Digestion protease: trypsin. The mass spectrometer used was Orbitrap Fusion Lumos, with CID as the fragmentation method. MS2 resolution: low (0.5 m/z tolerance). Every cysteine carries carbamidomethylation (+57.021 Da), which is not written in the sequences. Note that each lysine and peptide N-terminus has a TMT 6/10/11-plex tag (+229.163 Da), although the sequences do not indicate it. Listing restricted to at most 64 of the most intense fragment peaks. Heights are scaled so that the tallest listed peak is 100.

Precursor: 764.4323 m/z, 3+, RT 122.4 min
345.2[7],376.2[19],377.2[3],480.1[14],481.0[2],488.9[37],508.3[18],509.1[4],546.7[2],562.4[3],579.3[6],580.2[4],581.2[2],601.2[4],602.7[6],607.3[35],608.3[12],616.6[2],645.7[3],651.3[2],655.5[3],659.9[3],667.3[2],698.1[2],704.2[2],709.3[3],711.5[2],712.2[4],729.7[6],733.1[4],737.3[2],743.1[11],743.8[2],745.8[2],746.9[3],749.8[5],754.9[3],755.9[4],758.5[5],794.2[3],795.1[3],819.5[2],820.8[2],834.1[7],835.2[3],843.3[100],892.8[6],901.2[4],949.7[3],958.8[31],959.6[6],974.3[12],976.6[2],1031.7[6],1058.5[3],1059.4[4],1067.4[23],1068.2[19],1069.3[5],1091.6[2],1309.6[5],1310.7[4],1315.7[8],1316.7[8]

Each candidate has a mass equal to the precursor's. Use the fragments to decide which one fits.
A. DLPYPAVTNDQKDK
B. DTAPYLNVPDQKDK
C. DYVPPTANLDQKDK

Option C. Matching the b and y ions to the spectrum gives 10 for A, 10 for B and 19 for C.

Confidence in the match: secure
Peak labels: 345.2 (b1), 376.2 (y1), 377.2 (y1 iso1), 488.9 (y4++), 508.3 (b2), 509.1 (b2 iso1), 579.3 (a3), 607.3 (b3), 608.3 (b3 iso1), 659.9 (y7++), 843.3 (y11++), 901.2 (b12++), 958.8 (b13++), 974.3 (y13++), 976.6 (y4), 1091.6 (y5), 1315.7 (b10), 1316.7 (b10 iso1)